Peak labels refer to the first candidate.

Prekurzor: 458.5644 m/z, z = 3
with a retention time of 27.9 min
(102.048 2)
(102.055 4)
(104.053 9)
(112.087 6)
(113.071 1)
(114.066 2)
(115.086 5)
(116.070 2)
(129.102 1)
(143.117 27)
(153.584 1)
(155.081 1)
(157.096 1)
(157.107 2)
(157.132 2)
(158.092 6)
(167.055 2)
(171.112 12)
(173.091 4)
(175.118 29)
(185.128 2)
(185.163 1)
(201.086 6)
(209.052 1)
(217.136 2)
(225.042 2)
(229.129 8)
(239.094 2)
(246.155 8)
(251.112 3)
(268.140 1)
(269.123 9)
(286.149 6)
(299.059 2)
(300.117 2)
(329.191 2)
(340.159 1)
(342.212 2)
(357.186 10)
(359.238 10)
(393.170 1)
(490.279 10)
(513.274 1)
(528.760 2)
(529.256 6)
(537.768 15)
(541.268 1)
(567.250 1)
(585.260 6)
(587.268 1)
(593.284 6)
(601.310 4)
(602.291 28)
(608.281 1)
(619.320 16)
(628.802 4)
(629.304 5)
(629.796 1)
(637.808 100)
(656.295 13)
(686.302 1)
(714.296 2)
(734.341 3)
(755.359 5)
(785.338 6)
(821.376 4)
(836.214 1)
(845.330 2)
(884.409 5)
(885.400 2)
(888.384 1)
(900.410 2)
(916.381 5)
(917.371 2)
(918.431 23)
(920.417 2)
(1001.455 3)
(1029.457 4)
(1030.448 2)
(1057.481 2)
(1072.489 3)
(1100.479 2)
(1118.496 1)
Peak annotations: y1 at 175.118, y2 at 246.155, y3 at 359.238, y4 at 490.279, y5 at 619.320, y6 at 734.341, y7 at 821.376, y8 at 918.431, y9++ at 537.768, y10++ at 602.291, y11++ at 637.808, b2 at 171.112, b7 at 755.359, b8 at 884.409, y1-H2O at 157.107, y1-NH3 at 158.092, y2-NH3 at 229.129, y3-NH3 at 342.212, y5-H2O at 601.310, y9-H2O++ at 528.760, y9-NH3++ at 529.256, y10-H2O++ at 593.284, y11-H2O++ at 628.802, a2 at 143.117, LA-CO internal at 157.132, AE-CO internal at 173.091, LA internal at 185.128, AE internal at 201.086, ER-H2O internal at 268.140, ER internal at 286.149, PSD internal at 300.117, AER internal at 357.186, imm(E) at 102.055, imm(M) at 104.053, imm(R-NH3) at 112.087, y11-H2O++ iso1 at 629.304
Sequence: VAERPSDEMLAR 99%
Modifications: none; Formula: C56H96N18O20S; Calculated mass: 1372.6769 Da; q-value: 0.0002; Protein: Putative periplasmic serine endoprotease DegP-like (htrA, A0A0K2GGK4); Order not shown by the fragments: none

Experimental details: Organism(s): Nitrospira moscoviensis. Conditions of this sample: run type: fraction series; strain: M-1; genome: NZ_CP011801.1; material: cells; medium: NOB mineral salts medium with nitrite; setting: membrane bioreactor, steady state; extract: soluble protein fraction, high pH reversed-phase fractionated; fraction: high pH fraction 2. Digest: trypsin. The spectra were recorded on Q Exactive.